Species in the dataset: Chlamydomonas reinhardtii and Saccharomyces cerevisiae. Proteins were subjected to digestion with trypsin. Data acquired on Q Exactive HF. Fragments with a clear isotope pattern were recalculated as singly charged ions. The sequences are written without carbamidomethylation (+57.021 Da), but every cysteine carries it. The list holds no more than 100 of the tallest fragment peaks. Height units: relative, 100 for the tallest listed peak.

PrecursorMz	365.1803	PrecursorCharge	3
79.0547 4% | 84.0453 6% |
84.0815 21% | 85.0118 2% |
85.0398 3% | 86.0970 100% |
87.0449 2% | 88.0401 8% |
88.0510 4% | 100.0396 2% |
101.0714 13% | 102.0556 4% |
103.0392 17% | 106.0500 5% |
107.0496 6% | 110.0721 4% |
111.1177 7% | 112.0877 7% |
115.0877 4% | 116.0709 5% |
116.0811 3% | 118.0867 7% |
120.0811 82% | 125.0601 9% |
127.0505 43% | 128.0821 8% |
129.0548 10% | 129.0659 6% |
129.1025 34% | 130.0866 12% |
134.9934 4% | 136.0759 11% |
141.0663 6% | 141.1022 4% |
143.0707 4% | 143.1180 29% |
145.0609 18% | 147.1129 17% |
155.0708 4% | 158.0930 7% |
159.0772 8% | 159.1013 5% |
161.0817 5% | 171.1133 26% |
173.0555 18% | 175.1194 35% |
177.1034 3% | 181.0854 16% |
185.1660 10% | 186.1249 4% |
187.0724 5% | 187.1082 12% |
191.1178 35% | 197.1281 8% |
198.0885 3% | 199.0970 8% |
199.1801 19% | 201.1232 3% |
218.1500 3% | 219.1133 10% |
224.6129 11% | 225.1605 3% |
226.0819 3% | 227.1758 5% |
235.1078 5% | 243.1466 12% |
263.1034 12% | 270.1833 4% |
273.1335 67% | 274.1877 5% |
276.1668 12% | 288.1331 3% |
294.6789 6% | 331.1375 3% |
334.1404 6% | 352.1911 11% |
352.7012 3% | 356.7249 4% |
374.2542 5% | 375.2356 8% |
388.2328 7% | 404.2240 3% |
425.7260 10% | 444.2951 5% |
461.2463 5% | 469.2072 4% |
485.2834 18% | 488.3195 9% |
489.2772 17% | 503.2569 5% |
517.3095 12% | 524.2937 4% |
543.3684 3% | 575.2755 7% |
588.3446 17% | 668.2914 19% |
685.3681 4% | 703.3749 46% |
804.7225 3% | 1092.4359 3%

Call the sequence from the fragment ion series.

The precursor at m/z 365.1803, charge 3+, has a neutral mass of 1092.519 Da.

From a start of water plus a proton (19.018), the y ions read from the C-terminal end:
y1 147.1129: +128.0951 = K
y2 218.1500: +71.0371 = A
y3 374.2542: +156.1042 = R
y4 489.2772: +115.0230 = D
y5 588.3446: +99.0674 = V
y6 703.3749: +115.0303 = D
Delta mass, final y ion to intact peptide (MH+): 390.15 = a stretch of undetermined residues

What the steps support is [gap 390.15]DVDRAK; they leave the rest open.

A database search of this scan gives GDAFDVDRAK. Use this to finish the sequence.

390.15 Da is GDAF, whose residues add up to 390.154.
The peptide's calculated mass is 1092.520 Da.

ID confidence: confident
Marked peaks: 147.1129 y1 | 218.1500 y2 | 374.2542 y3 | 489.2772 y4 | 588.3446 y5 | 294.6789 y5++ | 703.3749 y6 | 352.1911 y6++ | 425.7260 y7++ | 461.2463 y8++ | 173.0555 b2 | 129.1025 y1-H2O | 130.0866 y1-NH3 | 201.1232 y2-NH3 | 685.3681 y6-H2O | 226.0819 b3-H2O | 145.0609 a2 | 334.1404 internal-DAF | 84.0815 imm K-NH3 | 88.0401 imm D | 112.0877 imm R-NH3 | 120.0811 imm F